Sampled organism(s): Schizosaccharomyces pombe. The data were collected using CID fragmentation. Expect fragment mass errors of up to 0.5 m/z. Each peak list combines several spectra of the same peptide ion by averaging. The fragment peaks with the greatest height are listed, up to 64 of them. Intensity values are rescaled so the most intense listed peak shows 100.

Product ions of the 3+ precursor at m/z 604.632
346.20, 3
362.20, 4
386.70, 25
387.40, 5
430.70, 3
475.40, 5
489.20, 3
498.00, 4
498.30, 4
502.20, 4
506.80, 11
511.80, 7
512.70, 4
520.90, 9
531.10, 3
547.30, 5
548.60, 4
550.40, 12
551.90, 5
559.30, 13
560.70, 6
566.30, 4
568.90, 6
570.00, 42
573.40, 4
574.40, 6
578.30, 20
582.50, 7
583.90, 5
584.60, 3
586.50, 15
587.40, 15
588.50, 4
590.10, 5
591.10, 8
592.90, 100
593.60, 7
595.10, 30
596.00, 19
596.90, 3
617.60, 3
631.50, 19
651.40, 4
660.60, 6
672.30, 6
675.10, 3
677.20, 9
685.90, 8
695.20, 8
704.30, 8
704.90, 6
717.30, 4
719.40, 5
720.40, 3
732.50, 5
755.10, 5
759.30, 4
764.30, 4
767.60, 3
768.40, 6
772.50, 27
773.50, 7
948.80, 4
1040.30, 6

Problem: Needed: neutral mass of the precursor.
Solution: From (m/z − 1.00728) × 3 we get 1810.874 Da.

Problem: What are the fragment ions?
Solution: 362.20 y3+; 386.70 y7++; 506.80 y10-H2O++; 520.90 b10++; 550.40 y11-H2O++; 559.30 y11++; 677.20 b6-H2O+; 685.90 y14-H2O++; 695.20 b6+; 772.50 y7+; 773.50 y7+ iso1; 1040.30 b10+

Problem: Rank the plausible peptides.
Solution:
1. EFFGDVSNGSPSIITNK, probability 99%

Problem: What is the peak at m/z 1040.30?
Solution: The peak at m/z 1040.30 belongs to b10+, i.e. the first 10 residues (EFFGDVSNGS), charge 1+.